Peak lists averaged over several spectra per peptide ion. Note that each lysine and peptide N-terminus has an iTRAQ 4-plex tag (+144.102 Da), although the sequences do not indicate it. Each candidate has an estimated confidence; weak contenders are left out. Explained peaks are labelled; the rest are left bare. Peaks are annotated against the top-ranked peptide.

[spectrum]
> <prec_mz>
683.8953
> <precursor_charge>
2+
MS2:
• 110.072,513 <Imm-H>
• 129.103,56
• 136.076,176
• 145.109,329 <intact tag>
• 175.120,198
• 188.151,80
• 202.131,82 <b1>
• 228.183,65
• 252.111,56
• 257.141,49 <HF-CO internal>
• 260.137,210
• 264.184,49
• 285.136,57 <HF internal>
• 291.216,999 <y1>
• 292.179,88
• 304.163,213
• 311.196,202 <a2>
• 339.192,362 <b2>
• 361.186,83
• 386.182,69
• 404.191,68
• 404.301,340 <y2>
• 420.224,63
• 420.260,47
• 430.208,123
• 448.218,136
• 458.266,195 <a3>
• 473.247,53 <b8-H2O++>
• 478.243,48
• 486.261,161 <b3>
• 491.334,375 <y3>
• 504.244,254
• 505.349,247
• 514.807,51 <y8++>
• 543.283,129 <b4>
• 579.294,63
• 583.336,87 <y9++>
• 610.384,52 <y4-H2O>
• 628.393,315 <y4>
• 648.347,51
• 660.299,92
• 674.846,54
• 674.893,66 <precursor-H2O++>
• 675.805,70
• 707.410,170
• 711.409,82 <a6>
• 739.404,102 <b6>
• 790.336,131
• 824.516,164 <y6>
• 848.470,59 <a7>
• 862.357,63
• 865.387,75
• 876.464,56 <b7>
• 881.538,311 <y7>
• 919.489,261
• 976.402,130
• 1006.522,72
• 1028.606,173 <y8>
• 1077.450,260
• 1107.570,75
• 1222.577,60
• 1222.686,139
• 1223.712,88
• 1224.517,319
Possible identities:
- GHFGPVHSIK (confidence 99%)
Modified residues: only the fixed ones
Theoretical neutral mass: 1365.7761 Da
Intensity explained: 54%

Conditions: The sample under study is from Plasmodium falciparum. The fragmentation method was HCD.